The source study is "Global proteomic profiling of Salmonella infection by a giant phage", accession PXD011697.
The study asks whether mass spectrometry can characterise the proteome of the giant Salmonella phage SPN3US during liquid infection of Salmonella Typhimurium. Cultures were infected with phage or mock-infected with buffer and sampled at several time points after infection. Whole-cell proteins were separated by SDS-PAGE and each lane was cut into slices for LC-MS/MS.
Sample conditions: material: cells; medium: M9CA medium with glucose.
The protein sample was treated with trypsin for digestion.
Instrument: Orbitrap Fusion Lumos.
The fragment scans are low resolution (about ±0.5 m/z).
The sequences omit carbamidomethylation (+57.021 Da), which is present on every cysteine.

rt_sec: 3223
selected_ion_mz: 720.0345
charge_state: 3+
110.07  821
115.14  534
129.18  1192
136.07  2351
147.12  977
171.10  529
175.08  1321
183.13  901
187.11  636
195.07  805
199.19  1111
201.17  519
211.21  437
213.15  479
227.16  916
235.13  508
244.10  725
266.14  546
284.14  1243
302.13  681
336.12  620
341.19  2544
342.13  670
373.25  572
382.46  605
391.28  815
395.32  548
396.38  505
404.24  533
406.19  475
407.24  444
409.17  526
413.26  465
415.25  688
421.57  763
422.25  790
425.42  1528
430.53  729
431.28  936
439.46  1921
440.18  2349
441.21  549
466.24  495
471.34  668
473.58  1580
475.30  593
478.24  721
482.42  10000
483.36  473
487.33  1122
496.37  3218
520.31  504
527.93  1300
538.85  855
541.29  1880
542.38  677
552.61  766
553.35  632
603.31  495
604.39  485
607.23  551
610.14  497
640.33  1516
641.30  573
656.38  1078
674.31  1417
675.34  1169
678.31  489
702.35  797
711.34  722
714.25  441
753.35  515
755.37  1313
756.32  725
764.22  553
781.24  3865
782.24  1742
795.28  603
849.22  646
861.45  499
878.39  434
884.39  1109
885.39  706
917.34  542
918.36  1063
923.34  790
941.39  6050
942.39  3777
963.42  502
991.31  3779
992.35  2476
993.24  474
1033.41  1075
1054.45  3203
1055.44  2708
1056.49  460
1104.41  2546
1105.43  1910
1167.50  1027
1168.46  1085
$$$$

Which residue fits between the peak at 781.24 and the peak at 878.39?
The step is 97.15; proline (P) has residue mass 97.05 and matches it.

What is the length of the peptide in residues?
Number of residues: 21.

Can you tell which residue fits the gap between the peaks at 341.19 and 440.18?
They sit 98.99 apart, and that matches valine (V) (residue mass 99.07).

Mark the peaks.
147.12	y1
284.14	y2
341.19	y3
440.18	y4
541.29	y5
640.33	y6
755.37	y7
884.39	y8
941.39	y9
1054.45	y10
527.93	y10++
1167.50	y11
175.08	b2
610.14	b6
781.24	b8
391.28	b8++
878.39	b9
991.31	b10
496.37	b10++
1104.41	b11
702.35	b14++
266.14	y2-H2O
422.25	y4-H2O
244.10	b3-H2O
764.22	b8-NH3
487.33	b10-H2O++
110.07	Imm-H
441.21	y4 isotope
542.38	y5 isotope
641.30	y6 isotope
756.32	y7 isotope
782.24	b8 isotope
885.39	y8 isotope
942.39	y9 isotope
992.35	b10 isotope
1055.44	y10 isotope
1105.43	b11 isotope

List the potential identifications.
SSSNPHGNPLIIGEDVTVGHK
Assignment confidence: 99%

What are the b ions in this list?
b2, b6, b8, b9, b10, b11 and b14.

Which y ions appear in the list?
y1, y2, y3, y4, y5, y6, y7, y8, y9, y10 and y11.

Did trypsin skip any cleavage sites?
Zero missed sites.

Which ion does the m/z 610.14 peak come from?
Ion: b6. m/z: 610.14. Corresponds to the first 6 residues (SSSNPH), charge 1+.